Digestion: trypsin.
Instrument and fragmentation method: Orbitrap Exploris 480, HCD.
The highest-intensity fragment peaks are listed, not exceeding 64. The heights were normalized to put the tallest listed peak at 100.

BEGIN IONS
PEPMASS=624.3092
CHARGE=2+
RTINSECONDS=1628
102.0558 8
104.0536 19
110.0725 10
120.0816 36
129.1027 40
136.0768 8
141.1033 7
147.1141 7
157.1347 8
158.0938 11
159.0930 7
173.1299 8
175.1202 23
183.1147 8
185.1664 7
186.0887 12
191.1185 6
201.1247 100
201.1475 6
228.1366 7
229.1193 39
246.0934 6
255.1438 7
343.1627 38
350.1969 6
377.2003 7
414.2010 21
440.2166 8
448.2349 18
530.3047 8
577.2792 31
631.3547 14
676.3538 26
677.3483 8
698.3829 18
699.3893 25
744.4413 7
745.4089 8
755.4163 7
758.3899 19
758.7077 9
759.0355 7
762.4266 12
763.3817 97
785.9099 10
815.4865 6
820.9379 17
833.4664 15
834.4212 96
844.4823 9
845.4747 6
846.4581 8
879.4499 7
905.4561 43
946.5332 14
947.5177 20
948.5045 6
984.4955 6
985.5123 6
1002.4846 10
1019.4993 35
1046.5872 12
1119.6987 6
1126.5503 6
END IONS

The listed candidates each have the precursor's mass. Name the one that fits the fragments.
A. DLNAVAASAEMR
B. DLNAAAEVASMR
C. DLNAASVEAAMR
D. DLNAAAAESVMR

DLNAASVEAAMR, candidate C. Matched b and y ions stand at 7 for A, 8 for B, 12 for C and 8 for D.

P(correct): 99%
Assignments: 102.06 is immonium E; 104.05 is immonium M; 158.09 is y1-NH3; 175.12 is y1; 186.09 is internal-NA; 201.12 is a2; 228.14 is internal-LN; 229.12 is b2; 343.16 is b3; 377.20 is y3; 414.20 is b4; 448.23 is y4; 577.28 is y5; 676.35 is y6; 763.38 is y7; 834.42 is y8; 905.46 is y9; 1019.50 is y10